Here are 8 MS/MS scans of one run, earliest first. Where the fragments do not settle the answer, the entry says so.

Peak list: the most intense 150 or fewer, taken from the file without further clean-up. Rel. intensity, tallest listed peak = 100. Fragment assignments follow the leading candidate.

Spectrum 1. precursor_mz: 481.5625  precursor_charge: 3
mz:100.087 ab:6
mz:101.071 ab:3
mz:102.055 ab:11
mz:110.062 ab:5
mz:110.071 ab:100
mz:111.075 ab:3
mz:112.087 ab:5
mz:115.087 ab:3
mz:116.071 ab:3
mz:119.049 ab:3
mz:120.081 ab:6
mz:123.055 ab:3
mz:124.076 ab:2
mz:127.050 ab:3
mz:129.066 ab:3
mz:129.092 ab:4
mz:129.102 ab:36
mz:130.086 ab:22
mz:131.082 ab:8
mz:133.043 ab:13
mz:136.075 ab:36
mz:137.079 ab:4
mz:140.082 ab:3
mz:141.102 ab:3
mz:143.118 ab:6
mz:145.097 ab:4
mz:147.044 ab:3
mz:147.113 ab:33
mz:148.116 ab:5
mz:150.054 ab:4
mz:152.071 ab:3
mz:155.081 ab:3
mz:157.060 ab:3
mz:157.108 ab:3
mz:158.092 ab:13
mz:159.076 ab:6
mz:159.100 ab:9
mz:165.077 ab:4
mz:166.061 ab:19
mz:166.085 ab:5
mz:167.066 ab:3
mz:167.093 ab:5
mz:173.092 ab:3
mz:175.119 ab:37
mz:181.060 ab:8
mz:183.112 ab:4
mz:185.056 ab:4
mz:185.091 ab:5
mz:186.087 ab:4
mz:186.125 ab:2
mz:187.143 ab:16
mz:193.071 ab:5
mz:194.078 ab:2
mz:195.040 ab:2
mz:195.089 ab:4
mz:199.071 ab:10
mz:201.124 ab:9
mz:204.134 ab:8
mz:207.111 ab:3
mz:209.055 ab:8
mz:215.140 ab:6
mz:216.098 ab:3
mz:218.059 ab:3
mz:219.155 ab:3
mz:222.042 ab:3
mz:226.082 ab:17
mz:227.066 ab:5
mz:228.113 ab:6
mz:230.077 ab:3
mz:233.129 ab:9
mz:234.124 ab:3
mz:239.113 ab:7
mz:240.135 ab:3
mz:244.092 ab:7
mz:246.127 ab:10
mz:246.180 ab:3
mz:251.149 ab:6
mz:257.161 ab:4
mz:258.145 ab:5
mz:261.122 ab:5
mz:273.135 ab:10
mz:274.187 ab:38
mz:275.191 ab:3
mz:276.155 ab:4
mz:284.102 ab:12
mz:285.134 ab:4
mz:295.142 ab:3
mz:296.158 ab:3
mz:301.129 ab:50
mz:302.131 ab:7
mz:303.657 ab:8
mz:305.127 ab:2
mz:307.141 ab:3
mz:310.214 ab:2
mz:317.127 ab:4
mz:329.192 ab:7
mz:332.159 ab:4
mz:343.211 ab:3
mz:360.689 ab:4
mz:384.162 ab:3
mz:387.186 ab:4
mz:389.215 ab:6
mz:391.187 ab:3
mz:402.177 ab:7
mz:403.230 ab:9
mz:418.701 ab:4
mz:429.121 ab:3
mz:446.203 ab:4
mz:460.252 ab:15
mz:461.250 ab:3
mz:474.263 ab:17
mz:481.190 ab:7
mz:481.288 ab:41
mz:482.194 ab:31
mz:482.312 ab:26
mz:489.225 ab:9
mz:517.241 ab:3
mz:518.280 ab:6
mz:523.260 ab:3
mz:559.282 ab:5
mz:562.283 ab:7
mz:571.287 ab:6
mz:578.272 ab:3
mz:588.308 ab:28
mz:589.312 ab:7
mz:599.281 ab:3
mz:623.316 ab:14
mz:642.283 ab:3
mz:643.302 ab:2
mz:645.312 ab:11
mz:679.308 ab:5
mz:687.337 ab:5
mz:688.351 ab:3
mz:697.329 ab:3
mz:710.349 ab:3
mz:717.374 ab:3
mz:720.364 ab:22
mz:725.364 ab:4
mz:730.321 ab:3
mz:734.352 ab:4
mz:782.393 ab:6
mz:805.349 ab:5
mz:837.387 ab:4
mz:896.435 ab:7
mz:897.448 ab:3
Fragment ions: no ion series assigned
First choice: none found
Observed mass: 1441.666 Da

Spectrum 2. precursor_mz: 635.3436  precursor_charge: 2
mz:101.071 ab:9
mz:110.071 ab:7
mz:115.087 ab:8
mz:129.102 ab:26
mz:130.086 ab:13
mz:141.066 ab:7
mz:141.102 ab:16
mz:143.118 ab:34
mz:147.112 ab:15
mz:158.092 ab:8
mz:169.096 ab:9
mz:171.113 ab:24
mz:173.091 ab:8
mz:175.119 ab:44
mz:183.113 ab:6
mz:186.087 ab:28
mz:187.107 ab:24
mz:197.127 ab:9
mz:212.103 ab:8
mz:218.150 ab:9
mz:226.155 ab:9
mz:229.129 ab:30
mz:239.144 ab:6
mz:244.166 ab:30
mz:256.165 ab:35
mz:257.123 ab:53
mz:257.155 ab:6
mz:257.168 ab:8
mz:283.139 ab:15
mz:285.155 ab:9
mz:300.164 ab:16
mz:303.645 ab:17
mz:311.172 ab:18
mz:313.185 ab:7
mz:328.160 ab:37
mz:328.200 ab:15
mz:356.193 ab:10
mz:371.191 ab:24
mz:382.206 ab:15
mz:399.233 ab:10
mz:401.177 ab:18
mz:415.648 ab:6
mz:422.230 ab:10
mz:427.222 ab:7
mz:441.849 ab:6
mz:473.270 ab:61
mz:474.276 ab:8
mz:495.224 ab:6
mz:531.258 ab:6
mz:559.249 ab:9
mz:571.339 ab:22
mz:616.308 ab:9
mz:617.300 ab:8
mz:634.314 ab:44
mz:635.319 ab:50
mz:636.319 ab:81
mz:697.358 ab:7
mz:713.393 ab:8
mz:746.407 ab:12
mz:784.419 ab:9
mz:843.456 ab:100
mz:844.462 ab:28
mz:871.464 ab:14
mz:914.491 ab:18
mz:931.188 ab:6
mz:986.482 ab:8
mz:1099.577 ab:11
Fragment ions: 147.11 is y(1) +K, 218.15 is y(2) +A, 473.27 is y(5) +PAS, 746.41 is y(7) +SK(+58.01), 843.46 is y(8) +P, 422.23 is y(8)++, 914.49 is y(9) +A, 1099.58 is y(12) +GGA, 171.11 is b(2) +VA, 285.16 is b(4) +GG, 356.19 is b(5) +A, 129.10 is y(1)-H2O, 130.09 is y(1)-NH3, 143.12 is a(2), 328.20 is a(5), 186.09 is AGG internal, 257.12 is AGGA internal, 371.19 is PSK(+58.01) internal, 474.28 is y(5) isotope, 844.46 is y(8) isotope
First choice: VAGGAAPSK(+58.01)PASAK, likely
Observed mass: 1268.673 Da

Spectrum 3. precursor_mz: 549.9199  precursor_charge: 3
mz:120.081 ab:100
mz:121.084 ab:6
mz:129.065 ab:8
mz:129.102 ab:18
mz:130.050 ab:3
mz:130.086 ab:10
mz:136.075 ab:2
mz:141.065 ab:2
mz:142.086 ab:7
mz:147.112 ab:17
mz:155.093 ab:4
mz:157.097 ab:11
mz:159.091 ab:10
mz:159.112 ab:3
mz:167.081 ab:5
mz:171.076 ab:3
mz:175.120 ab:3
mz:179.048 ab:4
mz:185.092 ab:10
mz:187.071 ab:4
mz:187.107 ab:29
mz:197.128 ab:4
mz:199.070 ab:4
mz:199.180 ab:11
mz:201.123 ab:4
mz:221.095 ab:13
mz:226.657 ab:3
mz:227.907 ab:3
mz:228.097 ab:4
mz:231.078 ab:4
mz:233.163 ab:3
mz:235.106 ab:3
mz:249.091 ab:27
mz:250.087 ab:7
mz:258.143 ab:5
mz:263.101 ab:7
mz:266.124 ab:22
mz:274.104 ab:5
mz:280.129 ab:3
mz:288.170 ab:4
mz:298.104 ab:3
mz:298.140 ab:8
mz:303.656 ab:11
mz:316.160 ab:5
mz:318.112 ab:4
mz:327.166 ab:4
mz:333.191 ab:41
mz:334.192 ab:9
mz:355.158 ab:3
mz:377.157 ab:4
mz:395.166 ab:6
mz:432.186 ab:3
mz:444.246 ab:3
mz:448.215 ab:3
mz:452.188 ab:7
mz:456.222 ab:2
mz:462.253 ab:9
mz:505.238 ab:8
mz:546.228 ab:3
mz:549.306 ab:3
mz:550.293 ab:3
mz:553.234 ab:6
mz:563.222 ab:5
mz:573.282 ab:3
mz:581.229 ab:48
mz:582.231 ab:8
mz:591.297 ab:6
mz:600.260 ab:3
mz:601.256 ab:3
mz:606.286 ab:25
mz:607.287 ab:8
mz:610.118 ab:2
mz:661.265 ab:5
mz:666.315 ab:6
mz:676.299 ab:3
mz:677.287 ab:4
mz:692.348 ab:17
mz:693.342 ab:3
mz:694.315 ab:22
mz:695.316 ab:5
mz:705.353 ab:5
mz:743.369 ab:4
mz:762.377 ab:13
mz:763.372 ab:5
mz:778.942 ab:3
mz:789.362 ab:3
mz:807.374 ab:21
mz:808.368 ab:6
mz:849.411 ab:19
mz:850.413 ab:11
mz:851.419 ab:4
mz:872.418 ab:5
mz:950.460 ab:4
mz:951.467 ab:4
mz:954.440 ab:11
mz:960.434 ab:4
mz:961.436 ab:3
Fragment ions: 147.11 is y(1) +K, 462.25 is y(3) +K(+58.01)E, 591.30 is y(4) +E, 692.35 is y(5) +T, 807.37 is y(6) +D, 954.44 is y(7) +F, 266.12 is b(2) +HQ, 395.17 is b(3) +E, 452.19 is b(4) +G, 581.23 is b(5) +E, 694.32 is b(6) +I, 129.10 is y(1)-H2O, 130.09 is y(1)-NH3, 258.14 is y(2)-H2O, 444.25 is y(3)-H2O, 573.28 is y(4)-H2O, 789.36 is y(6)-H2O, 377.16 is b(3)-H2O, 563.22 is b(5)-H2O, 676.30 is b(6)-H2O, 677.29 is b(6)-NH3, 553.23 is a(5), 666.32 is a(6), 187.07 is EG internal, 235.11 is FD-CO internal, 263.10 is FD internal, 120.08 is immonium F, 121.08 is immonium F isotope, 582.23 is b(5) isotope, 695.32 is b(6) isotope
First choice: HQEGEIFDTEK(+58.01)EK, likely
Observed mass: 1646.738 Da

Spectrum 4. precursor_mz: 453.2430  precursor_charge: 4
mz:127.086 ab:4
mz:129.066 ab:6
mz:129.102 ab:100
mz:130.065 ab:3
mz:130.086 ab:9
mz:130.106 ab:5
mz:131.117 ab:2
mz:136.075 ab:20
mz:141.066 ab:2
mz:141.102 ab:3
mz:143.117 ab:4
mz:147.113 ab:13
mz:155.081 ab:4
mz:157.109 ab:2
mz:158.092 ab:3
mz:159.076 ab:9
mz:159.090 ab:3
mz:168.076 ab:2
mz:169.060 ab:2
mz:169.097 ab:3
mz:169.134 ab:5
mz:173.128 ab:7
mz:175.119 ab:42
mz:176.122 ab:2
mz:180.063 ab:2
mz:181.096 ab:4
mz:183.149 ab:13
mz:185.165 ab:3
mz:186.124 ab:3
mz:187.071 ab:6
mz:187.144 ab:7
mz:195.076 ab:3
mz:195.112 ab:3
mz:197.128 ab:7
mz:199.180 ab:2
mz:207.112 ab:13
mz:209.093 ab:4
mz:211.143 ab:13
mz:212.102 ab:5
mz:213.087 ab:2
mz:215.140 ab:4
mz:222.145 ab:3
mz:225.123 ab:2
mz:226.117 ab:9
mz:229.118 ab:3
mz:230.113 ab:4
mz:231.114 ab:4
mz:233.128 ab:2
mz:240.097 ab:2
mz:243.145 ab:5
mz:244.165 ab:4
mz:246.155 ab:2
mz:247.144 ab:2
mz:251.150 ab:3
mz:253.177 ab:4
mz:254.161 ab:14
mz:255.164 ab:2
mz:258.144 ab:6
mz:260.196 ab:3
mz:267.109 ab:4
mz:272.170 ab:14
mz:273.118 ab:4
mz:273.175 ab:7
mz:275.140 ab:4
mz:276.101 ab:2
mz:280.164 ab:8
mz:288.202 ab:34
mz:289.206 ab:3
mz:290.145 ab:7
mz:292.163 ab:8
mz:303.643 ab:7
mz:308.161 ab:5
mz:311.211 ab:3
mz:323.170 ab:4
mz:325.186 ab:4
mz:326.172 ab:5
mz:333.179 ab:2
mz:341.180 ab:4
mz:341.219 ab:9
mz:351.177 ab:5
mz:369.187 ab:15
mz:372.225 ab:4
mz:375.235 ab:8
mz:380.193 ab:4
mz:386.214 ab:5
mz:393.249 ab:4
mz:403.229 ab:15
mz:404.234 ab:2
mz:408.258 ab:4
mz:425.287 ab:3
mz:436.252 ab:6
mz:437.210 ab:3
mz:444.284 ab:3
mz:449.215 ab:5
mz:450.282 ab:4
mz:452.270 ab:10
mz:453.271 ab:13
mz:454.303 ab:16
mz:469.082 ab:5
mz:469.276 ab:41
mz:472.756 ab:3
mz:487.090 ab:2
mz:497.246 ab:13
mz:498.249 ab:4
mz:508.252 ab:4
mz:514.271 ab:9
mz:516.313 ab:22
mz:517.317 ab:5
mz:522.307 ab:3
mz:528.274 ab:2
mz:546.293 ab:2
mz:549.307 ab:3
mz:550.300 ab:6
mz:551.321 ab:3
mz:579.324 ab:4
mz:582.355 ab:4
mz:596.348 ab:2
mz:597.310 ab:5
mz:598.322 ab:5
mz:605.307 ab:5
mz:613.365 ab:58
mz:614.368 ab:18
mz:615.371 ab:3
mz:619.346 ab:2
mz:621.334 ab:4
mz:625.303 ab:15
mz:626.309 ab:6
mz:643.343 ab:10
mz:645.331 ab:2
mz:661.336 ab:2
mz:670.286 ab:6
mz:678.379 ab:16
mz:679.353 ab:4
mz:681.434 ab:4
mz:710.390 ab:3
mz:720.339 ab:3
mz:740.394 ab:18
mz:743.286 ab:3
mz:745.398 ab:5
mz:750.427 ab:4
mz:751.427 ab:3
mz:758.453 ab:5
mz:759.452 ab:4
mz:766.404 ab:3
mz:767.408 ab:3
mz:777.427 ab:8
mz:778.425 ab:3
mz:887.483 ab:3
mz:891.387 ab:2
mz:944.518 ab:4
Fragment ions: 175.12 is y(1) +R, 290.15 is y(2) +D, 403.23 is y(3) +I, 516.31 is y(4) +I, 758.45 is y(6) +GK(+57.02), 944.52 is y(8) +GE, 472.76 is y(8)++, 254.16 is b(2) +RP, 369.19 is b(3) +D, 497.25 is b(4) +Q, 625.30 is b(5) +Q, 157.11 is y(1)-H2O, 158.09 is y(1)-NH3, 273.12 is y(2)-NH3, 528.27 is y(9)-NH3++, 351.18 is b(3)-H2O, 597.31 is a(5), 176.12 is y(1) isotope, 255.16 is b(2) isotope, 404.23 is y(3) isotope, 498.25 is b(4) isotope, 517.32 is y(4) isotope, 626.31 is b(5) isotope, 759.45 is y(6) isotope
First choice: RPDQQLQGEGK(+57.02)IIDR, likely
Observed mass: 1808.943 Da

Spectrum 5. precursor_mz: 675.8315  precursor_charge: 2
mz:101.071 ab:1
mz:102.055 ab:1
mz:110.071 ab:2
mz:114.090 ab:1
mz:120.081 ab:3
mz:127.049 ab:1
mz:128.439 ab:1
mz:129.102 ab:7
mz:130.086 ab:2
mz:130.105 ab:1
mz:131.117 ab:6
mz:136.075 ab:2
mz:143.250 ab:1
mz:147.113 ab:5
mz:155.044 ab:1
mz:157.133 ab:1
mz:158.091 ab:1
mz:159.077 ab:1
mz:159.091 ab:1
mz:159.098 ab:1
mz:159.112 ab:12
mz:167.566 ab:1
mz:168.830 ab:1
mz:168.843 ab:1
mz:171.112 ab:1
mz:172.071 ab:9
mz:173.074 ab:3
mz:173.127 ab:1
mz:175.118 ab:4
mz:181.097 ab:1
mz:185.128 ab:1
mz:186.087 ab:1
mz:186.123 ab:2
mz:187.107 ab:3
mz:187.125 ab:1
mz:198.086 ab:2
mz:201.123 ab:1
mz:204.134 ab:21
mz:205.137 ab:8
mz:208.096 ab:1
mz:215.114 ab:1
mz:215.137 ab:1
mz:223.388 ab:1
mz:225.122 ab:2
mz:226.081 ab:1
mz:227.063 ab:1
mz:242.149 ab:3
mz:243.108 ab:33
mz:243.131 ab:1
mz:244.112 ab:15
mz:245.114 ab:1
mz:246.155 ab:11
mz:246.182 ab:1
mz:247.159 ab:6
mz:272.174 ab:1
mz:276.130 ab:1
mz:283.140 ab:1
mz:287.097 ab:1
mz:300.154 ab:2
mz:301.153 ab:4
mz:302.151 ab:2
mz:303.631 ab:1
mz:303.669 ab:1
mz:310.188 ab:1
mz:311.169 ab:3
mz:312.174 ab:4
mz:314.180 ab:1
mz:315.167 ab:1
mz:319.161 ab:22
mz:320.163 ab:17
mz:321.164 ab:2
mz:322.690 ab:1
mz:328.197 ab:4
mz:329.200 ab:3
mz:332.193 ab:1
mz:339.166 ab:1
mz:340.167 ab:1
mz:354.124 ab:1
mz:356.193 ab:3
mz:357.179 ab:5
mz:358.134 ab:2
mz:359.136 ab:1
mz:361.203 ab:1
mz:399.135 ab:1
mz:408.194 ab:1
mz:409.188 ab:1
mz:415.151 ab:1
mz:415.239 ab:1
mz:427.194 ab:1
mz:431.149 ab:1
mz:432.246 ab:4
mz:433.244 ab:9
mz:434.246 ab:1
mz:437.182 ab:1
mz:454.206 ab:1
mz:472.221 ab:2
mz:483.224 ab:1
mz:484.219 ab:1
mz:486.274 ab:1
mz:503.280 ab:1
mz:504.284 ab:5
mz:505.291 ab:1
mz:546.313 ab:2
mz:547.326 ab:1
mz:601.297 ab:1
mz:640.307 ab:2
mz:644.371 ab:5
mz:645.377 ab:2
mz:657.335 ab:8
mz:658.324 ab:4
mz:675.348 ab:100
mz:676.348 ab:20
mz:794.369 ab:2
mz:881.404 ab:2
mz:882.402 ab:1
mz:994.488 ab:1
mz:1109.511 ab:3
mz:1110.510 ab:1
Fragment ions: no ion series assigned
First choice: no peptide assigned
Observed mass: 1349.648 Da

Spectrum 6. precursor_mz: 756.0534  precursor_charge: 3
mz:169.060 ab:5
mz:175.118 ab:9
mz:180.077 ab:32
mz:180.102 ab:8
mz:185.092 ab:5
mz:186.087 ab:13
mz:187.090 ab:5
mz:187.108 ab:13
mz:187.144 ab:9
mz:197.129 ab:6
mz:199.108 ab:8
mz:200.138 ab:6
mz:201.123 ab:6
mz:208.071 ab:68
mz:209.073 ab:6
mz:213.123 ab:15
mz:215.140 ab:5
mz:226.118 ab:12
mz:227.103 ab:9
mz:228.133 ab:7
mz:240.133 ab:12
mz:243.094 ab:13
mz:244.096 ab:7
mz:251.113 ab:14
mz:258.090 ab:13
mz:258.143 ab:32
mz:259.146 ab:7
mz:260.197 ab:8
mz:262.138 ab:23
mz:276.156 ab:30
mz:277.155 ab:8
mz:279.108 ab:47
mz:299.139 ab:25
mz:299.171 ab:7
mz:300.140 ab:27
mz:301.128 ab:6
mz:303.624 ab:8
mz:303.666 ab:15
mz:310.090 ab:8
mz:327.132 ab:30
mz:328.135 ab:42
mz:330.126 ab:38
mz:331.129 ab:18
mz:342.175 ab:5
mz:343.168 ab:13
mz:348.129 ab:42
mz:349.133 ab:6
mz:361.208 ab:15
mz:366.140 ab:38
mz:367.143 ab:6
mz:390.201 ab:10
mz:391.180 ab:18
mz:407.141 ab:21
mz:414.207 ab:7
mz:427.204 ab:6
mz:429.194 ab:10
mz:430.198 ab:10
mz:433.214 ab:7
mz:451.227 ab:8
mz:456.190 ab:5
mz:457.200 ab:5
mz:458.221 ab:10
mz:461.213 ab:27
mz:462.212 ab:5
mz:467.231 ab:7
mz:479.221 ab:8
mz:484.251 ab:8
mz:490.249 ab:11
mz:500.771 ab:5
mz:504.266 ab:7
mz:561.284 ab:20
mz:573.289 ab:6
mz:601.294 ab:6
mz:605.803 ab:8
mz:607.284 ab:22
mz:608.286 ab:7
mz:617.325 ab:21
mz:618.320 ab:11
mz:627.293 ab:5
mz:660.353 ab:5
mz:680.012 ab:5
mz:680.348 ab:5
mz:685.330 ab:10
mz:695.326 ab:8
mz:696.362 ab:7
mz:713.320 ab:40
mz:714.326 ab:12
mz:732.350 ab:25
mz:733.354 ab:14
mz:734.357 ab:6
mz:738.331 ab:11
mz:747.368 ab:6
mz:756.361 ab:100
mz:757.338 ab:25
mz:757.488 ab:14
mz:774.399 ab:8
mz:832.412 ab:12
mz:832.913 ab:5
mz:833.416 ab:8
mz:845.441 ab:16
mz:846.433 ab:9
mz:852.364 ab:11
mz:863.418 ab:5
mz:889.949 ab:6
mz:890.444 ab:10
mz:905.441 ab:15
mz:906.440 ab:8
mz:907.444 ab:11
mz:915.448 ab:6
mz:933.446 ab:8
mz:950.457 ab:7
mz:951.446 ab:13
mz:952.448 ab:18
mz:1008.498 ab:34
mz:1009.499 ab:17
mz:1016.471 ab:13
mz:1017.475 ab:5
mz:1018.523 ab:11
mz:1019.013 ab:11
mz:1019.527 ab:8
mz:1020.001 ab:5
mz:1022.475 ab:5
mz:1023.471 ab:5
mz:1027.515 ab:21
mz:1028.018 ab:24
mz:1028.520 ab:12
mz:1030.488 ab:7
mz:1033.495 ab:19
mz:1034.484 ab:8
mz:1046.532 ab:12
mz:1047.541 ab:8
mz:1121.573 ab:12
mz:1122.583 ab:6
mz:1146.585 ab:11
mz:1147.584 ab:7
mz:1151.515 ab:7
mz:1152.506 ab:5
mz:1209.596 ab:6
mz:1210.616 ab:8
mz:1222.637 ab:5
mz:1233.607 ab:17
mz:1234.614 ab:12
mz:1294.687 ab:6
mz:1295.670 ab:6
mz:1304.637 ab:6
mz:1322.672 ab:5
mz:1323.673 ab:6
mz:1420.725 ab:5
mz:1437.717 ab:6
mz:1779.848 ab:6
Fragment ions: no ion series assigned
First choice: no confident match
Observed mass: 2265.138 Da

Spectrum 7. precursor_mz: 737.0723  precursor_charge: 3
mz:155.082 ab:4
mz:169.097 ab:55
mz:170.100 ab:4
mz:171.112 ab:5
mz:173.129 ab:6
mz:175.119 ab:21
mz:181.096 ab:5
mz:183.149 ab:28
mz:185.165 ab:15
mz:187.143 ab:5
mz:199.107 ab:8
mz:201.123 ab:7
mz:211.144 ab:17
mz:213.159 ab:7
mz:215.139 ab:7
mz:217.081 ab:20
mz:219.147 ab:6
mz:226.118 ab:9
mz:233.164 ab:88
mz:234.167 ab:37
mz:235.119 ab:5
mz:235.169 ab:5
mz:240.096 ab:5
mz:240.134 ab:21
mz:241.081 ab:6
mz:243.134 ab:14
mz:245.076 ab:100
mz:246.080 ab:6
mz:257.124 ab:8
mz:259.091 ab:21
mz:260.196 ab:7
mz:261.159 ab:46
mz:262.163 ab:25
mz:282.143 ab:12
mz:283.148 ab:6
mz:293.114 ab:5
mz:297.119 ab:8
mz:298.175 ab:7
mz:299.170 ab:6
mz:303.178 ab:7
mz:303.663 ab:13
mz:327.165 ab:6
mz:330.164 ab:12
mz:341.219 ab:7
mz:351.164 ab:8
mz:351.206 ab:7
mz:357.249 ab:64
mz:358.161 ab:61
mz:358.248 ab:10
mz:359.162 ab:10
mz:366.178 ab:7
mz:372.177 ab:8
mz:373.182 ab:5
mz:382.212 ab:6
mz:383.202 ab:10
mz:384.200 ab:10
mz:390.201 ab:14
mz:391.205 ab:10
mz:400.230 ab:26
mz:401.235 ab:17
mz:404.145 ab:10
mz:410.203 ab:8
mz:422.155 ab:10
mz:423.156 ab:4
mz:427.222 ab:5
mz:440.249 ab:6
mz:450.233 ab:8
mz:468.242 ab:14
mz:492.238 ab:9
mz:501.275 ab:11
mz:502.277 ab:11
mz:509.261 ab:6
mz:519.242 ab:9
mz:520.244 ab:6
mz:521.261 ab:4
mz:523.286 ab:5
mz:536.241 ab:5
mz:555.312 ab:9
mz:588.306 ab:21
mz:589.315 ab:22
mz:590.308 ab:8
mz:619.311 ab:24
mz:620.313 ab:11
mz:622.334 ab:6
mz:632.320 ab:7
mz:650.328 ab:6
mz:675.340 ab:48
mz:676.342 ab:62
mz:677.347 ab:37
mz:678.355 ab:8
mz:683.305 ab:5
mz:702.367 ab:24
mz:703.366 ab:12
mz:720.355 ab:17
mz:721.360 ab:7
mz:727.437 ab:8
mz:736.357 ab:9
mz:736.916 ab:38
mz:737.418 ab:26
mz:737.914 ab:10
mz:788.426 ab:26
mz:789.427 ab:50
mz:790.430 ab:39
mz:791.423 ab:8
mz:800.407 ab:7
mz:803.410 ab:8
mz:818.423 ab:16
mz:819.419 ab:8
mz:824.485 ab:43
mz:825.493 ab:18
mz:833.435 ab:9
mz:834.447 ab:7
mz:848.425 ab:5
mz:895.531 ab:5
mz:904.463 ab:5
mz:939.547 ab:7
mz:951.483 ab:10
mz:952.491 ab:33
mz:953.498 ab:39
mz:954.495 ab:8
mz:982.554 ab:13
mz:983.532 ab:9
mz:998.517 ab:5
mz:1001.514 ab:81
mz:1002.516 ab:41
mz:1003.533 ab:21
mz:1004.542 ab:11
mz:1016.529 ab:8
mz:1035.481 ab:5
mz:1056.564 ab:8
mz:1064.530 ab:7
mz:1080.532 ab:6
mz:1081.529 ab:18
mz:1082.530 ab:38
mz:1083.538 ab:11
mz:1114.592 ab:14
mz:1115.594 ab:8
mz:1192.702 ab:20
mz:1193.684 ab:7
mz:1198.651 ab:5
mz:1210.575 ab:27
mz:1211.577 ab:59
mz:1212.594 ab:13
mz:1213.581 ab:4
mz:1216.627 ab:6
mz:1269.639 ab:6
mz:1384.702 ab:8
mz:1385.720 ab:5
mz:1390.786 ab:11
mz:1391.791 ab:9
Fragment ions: 260.20 is y(2) +LK, 357.25 is y(3) +P, 727.44 is y(7), 824.49 is y(8) +P, 895.53 is y(9) +A, 982.55 is y(10) +S, 1192.70 is y(12) +PL, 1390.79 is y(14) +PT, 169.10 is b(2) +PA, 240.13 is b(3) +A, 327.17 is b(4) +S, 818.42 is b(9), 1016.53 is b(11) +PT, 1384.70 is b(15), 833.44 is b(18)++ +PPS, 366.18 is b(5)-H2O, 800.41 is b(9)-H2O, 998.52 is b(11)-H2O, 299.17 is a(4), 170.10 is b(2) isotope, 825.49 is y(8) isotope, 1391.79 is y(14) isotope
First choice: PAASGPLSHPTPLSAPPSSVPLK with an M+1 precursor, probable
Observed mass: 2208.195 Da (M+1 peak); Residues the ladder does not order: P1-A2, G5-H9, P10-T11, P12-L13, P17-S18, S19-V20, L22-K23

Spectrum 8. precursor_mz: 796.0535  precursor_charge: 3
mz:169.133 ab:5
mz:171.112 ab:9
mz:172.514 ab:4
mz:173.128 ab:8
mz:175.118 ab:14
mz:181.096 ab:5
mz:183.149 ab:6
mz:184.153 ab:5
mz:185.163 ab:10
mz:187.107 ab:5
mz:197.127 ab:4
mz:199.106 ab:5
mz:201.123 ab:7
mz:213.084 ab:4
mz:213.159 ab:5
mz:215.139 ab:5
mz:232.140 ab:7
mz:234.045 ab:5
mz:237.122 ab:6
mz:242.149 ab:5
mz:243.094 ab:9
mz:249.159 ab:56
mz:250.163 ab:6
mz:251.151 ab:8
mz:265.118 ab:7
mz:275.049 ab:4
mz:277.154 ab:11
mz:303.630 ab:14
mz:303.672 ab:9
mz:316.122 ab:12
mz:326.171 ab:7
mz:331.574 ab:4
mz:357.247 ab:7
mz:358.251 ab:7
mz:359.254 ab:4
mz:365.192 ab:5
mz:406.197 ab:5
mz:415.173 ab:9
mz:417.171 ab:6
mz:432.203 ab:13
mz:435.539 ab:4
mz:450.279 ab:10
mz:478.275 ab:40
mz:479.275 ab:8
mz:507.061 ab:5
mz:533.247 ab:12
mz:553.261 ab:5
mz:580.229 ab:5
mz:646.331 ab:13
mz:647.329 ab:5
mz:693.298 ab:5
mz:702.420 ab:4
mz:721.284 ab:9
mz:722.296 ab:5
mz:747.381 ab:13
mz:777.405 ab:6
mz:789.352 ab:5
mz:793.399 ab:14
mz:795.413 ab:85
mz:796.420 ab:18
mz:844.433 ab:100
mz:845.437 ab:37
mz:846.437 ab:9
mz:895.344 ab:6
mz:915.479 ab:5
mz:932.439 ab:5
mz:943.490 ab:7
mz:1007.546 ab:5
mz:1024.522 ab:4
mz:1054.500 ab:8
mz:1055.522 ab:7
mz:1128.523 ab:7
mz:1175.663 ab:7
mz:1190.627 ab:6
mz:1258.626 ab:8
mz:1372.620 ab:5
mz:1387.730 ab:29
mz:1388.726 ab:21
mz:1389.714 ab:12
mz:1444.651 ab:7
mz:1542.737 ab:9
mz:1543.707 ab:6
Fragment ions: 175.12 is y(1) +R, 432.20 is y(3) +PC(+57.02), 533.25 is y(4) +T, 646.33 is y(5) +L, 747.38 is y(6) +T, 844.43 is y(7) +P, 943.49 is y(8) +V, 1258.63 is y(11) +EDA, 251.15 is b(2) +HL, 365.19 is b(4) +GG, 478.28 is b(5) +I, 793.40 is b(7) +PW(+31.99), 1128.52 is b(10) +TYA, 1372.62 is b(12) +ED, 1542.74 is b(14) +AV, 415.17 is y(3)-NH3, 450.28 is a(5), 479.28 is b(5) isotope, 647.33 is y(5) isotope, 845.44 is y(7) isotope, 846.44 is y(7) 2nd isotope
First choice: HLGGIPW(+31.99)TYAEDAVPTLTPC(+57.02)R, probable
Organism: Homo sapiens; Observed mass: 2385.139 Da; Residues the ladder does not order: H1-L2, P6-W7, T8-A10, E11-D12, P19-C20

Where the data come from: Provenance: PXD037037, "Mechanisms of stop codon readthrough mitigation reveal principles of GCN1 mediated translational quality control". The study's record names Caenorhabditis elegans and Homo sapiens. Enzyme used for proteolysis: trypsin. Instrument: Q Exactive HF, HCD.